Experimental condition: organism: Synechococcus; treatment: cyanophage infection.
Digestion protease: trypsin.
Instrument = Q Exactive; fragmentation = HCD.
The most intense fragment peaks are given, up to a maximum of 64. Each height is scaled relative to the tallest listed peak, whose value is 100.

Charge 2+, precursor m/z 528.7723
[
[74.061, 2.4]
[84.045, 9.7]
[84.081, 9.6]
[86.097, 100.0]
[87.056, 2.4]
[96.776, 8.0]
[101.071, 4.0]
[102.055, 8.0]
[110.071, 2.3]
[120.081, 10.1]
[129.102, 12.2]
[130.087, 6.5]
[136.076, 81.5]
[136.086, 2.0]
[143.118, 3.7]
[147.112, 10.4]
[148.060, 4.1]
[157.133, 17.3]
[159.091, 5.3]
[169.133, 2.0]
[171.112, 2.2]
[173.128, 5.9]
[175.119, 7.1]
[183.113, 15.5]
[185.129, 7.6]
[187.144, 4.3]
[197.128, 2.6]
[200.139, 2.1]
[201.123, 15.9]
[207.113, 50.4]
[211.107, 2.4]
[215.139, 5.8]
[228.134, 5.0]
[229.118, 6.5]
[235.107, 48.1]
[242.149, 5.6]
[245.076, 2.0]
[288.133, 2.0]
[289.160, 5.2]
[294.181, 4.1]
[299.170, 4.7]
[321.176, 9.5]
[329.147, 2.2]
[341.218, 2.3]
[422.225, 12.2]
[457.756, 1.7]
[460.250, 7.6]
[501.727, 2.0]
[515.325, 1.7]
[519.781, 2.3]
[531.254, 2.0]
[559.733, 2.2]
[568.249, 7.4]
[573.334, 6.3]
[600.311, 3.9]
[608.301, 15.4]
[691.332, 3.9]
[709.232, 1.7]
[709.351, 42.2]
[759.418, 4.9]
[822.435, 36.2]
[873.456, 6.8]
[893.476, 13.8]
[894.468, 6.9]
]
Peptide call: YAITWTSSK - firm
Calculated mass: 1055.5288 Da; Explained intensity: 71%; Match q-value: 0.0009; Neutral mass: 1055.530 Da; Order taken from the database: none
Ions assigned:
[
[74.061, 2.4] T immonium
[84.045, 9.7] unknown
[84.081, 9.6] K-NH3 immonium
[86.097, 100.0] L/I immonium
[87.056, 2.4] unknown
[96.776, 8.0] unknown
[101.071, 4.0] unknown
[102.055, 8.0] unknown
[110.071, 2.3] unknown
[120.081, 10.1] unknown
[129.102, 12.2] y1-H2O
[130.087, 6.5] y1-NH3
[136.076, 81.5] Y immonium
[136.086, 2.0] unknown
[143.118, 3.7] unknown
[147.112, 10.4] y1
[148.060, 4.1] unknown
[157.133, 17.3] internal-AI-CO
[159.091, 5.3] W immonium
[169.133, 2.0] unknown
[171.112, 2.2] unknown
[173.128, 5.9] unknown
[175.119, 7.1] unknown
[183.113, 15.5] unknown
[185.129, 7.6] internal-AI
[187.144, 4.3] internal-IT-CO
[197.128, 2.6] internal-IT-H2O
[200.139, 2.1] unknown
[201.123, 15.9] unknown
[207.113, 50.4] a2
[211.107, 2.4] unknown
[215.139, 5.8] internal-IT
[228.134, 5.0] unknown
[229.118, 6.5] unknown
[235.107, 48.1] b2
[242.149, 5.6] unknown
[245.076, 2.0] unknown
[288.133, 2.0] internal-TW
[289.160, 5.2] unknown
[294.181, 4.1] unknown
[299.170, 4.7] unknown
[321.176, 9.5] y3
[329.147, 2.2] unknown
[341.218, 2.3] unknown
[422.225, 12.2] y4
[457.756, 1.7] unknown
[460.250, 7.6] unknown
[501.727, 2.0] unknown
[515.325, 1.7] unknown
[519.781, 2.3] unknown
[531.254, 2.0] unknown
[559.733, 2.2] unknown
[568.249, 7.4] unknown
[573.334, 6.3] unknown
[600.311, 3.9] unknown
[608.301, 15.4] y5
[691.332, 3.9] unknown
[709.232, 1.7] unknown
[709.351, 42.2] y6
[759.418, 4.9] unknown
[822.435, 36.2] y7
[873.456, 6.8] unknown
[893.476, 13.8] y8
[894.468, 6.9] unknown
]